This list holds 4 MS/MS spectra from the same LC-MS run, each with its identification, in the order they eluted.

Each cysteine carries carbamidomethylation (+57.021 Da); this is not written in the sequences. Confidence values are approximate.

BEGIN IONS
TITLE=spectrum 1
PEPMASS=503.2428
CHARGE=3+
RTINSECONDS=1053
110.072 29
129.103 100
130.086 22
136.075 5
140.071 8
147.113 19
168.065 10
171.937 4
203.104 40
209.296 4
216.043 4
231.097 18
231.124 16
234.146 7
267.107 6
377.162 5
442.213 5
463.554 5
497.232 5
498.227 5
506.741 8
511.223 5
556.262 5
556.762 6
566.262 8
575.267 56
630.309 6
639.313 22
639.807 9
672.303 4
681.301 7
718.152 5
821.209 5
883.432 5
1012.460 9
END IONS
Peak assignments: y1 = 147.11, y2 = 234.15, y7 = 883.43, y7++ = 442.21, y8 = 1012.46, y8++ = 506.74, y9++ = 575.27, y10++ = 639.31, b2 = 231.10, b9++ = 556.26, b11++ = 681.30, y1-H2O = 129.10, y1-NH3 = 130.09, y8-NH3++ = 498.23, y9-H2O++ = 566.26, y10-H2O++ = 630.31, b11-H2O++ = 672.30, a2 = 203.10, p-H2O+++ = 497.23, int(HE) = 267.11, H immonium = 110.07, Y immonium = 136.08, b9++ isotope = 556.76
Peptide candidates:
  TEKHESQRDYSK, almost certain
Intensity explained: 83%
Bond coverage: 7 of 11

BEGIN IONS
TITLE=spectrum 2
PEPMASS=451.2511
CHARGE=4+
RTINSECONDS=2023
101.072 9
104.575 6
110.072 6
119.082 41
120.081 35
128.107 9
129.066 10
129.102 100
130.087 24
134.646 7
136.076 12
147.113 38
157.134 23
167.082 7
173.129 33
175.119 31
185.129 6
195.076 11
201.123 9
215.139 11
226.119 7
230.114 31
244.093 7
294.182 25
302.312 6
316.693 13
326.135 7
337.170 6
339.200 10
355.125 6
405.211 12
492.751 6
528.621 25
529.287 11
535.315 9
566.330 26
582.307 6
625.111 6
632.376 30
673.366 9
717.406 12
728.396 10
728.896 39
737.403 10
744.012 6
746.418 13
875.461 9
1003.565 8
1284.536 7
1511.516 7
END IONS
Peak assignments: y1 = 147.11, y2 = 294.18, y5 = 632.38, y5++ = 316.69, y6 = 746.42, y7 = 875.46, y8 = 1003.57, y9++ = 566.33, y12++ = 737.40, b2 = 201.12, y1-H2O = 129.10, y1-NH3 = 130.09, y3-NH3 = 405.21, y12-H2O++ = 728.40, y12-NH3++ = 728.90, a2 = 173.13, int(TQ) = 230.11, int(QD) = 244.09, int(PLQ) = 339.20, Q immonium = 101.07, F immonium = 120.08
Peptide candidates:
  VTQQDVKKENPLQFK, almost certain
Intensity explained: 61%
Bond coverage: 9 of 14

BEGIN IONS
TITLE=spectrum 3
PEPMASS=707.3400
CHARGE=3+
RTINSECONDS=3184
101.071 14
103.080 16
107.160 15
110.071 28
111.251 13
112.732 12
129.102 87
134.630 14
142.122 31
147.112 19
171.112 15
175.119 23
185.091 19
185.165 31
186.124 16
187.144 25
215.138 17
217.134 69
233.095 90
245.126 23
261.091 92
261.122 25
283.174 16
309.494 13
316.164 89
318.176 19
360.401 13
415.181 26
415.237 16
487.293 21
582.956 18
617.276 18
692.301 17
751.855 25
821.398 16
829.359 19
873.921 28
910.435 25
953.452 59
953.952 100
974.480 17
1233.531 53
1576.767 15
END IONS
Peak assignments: y1 = 147.11, y3 = 318.18, y8 = 974.48, y11 = 1233.53, y11++ = 617.28, y14++ = 751.86, y16++ = 873.92, b2 = 261.09, y1-H2O = 129.10, y2-H2O = 186.12, a2 = 233.10, int(PFA) = 316.16, Q immonium = 101.07, H immonium = 110.07
Peptide candidates:
  EMIPFAVVGSDHEYQVNGK, highly likely
Intensity explained: 45%
Bond coverage: 7 of 18

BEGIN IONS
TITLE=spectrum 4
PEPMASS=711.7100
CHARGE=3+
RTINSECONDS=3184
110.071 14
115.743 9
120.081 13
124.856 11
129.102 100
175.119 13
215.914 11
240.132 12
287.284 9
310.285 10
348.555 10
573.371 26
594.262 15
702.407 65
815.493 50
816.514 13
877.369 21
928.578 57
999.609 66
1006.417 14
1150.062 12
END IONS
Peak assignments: y1 = 175.12, y5 = 573.37, y6 = 702.41, y7 = 815.49, y8 = 928.58, y9 = 999.61, b9 = 877.37, b10 = 1006.42, b12-H2O++ = 594.26
Peptide candidates:
  KAM(+15.99)EGAGTDEKALIEILATR, highly likely
Intensity explained: 59%
Bond coverage: 8 of 19

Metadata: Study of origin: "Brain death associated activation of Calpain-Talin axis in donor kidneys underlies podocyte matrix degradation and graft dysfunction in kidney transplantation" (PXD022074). The sample material stems from Homo sapiens. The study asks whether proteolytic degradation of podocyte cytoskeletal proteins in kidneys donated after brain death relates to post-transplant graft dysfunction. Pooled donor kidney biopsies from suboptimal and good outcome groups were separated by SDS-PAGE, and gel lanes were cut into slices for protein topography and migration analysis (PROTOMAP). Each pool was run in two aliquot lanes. Experimental condition: run type: fraction series; material: kidney cortex biopsy, pooled; fraction: gel slice 10. Enzyme: trypsin. What were the spectra measured on? Q Exactive HF.